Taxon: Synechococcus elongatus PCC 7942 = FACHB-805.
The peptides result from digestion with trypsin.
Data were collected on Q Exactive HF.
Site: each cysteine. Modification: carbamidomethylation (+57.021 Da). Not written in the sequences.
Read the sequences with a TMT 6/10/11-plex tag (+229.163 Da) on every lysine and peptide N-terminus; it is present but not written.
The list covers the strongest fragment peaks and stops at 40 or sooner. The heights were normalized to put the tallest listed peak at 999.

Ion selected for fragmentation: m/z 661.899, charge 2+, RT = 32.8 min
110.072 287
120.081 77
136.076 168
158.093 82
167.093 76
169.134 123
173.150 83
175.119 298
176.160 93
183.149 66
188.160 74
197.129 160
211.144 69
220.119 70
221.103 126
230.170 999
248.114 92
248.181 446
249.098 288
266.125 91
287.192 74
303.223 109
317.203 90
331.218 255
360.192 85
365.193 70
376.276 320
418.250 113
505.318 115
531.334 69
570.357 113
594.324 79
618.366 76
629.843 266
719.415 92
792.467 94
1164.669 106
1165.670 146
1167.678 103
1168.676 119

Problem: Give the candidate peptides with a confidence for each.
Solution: STLSTVEK
ID confidence: 99%

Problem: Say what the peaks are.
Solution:
ion	m/z
tag ion	230.170
b1	317.203
y1	376.276
b2	418.250
y2	505.318
b3	531.334
b4	618.366
b5	719.415
y5	792.467

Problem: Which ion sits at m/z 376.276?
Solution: m/z 376.276 is assigned as y1, that is, the last residue (K), charge 1+.

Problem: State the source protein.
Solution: Phycobiliprotein ApcE (apcE, P28035, Synechococcus sp.), residues 277 to 284.

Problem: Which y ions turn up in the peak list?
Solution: y1, y2 and y5.

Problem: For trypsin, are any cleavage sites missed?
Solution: Missed sites: 0.